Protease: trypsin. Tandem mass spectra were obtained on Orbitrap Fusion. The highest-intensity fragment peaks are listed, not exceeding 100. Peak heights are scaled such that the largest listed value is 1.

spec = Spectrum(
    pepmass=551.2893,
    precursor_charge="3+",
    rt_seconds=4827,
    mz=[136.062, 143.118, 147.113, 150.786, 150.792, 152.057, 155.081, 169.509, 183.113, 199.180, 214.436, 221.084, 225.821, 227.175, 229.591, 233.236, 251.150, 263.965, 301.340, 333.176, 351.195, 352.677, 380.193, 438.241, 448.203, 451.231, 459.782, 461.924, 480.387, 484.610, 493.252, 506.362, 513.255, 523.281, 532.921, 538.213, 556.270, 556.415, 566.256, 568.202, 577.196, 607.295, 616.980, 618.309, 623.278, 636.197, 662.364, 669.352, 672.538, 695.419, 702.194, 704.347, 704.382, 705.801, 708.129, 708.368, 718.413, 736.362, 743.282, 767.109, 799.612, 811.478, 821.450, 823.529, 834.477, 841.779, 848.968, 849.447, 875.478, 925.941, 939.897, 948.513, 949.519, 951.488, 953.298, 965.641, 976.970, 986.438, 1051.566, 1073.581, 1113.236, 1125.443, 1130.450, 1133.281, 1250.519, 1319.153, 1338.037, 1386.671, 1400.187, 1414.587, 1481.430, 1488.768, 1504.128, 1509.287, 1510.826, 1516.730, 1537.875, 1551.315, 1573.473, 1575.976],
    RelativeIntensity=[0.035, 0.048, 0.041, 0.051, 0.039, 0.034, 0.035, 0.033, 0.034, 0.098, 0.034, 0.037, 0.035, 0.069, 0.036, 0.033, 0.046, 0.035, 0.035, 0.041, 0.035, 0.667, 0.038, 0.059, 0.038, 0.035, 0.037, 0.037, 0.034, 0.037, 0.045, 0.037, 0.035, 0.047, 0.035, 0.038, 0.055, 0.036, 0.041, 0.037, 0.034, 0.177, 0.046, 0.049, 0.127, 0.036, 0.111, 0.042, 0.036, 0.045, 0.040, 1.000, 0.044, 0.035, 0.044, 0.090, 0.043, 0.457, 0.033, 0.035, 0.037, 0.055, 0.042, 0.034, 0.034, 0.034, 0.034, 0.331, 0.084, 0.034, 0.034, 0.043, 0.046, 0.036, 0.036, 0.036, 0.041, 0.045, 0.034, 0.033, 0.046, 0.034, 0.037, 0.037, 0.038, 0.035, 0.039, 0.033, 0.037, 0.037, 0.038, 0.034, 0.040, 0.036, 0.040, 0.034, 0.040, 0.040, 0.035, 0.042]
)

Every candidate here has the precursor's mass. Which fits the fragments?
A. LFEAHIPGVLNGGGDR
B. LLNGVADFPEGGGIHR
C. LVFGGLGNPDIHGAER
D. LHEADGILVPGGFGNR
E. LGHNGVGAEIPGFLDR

Selected: D, LHEADGILVPGGFGNR.

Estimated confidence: confident
Peaks accounted for:
493.252: y4
607.295: y6 +GG
704.347: y7 +P
352.677: y7 2+
251.150: b2 +LH
380.193: b3 +E
451.231: b4 +A
566.256: b5 +D
623.278: b6 +G
736.362: b7 +I
849.447: b8 +L
948.513: b9 +V
708.368: a7
821.450: a8
155.081: internal-PG
199.180: internal-IL-CO
227.175: internal-IL
949.519: b9 13C